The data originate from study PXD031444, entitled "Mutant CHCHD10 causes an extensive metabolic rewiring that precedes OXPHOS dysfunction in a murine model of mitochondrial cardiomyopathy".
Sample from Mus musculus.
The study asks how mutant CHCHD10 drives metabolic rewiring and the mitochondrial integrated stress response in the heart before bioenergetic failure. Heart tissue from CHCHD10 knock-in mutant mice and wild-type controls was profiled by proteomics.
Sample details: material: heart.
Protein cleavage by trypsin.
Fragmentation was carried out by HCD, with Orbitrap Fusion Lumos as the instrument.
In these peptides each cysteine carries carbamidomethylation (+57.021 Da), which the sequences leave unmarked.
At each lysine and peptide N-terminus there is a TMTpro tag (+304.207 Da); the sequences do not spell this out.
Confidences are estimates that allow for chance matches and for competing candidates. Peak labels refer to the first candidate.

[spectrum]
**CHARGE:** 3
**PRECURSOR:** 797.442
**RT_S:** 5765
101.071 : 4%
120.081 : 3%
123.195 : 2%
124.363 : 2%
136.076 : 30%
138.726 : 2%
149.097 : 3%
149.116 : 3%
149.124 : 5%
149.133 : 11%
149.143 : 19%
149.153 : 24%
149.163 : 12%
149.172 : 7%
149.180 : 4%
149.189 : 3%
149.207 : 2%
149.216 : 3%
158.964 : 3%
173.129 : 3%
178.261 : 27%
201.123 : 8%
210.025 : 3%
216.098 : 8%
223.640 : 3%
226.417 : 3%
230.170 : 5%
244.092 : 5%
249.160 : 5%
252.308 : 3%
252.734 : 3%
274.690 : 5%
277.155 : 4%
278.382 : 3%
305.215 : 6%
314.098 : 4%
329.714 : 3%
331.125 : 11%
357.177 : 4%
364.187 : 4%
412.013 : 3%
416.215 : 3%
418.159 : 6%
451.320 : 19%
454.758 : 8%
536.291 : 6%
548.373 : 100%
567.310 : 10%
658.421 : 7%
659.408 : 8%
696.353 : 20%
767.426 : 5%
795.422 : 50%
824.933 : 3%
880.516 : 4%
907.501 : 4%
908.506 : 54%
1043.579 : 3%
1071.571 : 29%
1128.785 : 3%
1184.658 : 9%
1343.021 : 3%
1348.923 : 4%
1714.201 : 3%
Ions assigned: 451.320 (y_1 +K), 548.373 (y_2 +P), 274.690 (y_2(2+)), 567.310 (b_2 +FD), 696.353 (b_3 +E), 795.422 (b_4 +V), 908.506 (b_5 +L), 1071.571 (b_6 +Y), 1184.658 (b_7 +L), 658.421 (y_3-18), 659.408 (y_3-17), 767.426 (a_4), 880.516 (a_5), 1043.579 (a_6), 173.129 (int LS-28), 201.123 (int LS), 216.098 (int SQ), 244.092 (int QD), 249.160 (int LY-28), 277.155 (int LY), 331.125 (int SQD), 357.177 (int QDL), 364.187 (int YLS), 416.215 (int LSSQ), 418.159 (int SSQD), 101.071 (Q immonium), 120.081 (F immonium), 136.076 (Y immonium), 305.215 (intact tag)
Best hit: FDEVLYLSSQDLQPK (99%)
Elemental formula: C97[13C]14H174N20[15N]4O33
Matched intensity: 69%
Organism: Mus musculus
Neutral mass: 2389.304 Da
Order taken from the database: F1-D2, S8-Q13